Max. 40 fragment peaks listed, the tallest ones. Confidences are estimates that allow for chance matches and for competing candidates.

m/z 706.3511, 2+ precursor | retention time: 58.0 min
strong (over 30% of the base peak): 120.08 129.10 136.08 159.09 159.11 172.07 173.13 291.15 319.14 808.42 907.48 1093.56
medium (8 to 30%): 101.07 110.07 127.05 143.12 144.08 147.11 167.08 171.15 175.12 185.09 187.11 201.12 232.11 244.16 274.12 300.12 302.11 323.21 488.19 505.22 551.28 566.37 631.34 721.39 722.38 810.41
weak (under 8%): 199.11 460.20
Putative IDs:
* [+57.0215]-NFWVSGLSSTTR: 75%
Peak annotations:
120.08 → immonium F
144.08 → a1
159.09 → immonium W
159.11 → int. VS-CO
172.07 → b1
173.13 → int. LS-CO
175.12 → y1
187.11 → int. VS
201.12 → int. LS
291.15 → a2
302.11 → b2-NH3
319.14 → b2
488.19 → b3-NH3
505.22 → b3
551.28 → y5
721.39 → y7
808.42 → y8
907.48 → y9
1093.56 → y10

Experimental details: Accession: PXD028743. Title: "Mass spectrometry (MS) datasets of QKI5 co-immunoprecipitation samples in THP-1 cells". In terms of species, the sample is from Homo sapiens. Co-immunoprecipitation of the RNA-binding protein QKI5 from nuclear lysates of THP-1 monocytic leukemia cells, followed by LC-MS/MS, to identify QKI5-interacting proteins. QKI5 pull-downs are compared with an IgG control pull-down. Experimental condition: strain: THP-1; material: nuclear lysate; treatment: anti-QKI5 immunoprecipitation. enzyme=trypsin. The peptide ions were fragmented by HCD; the mass spectrometer was Q Exactive.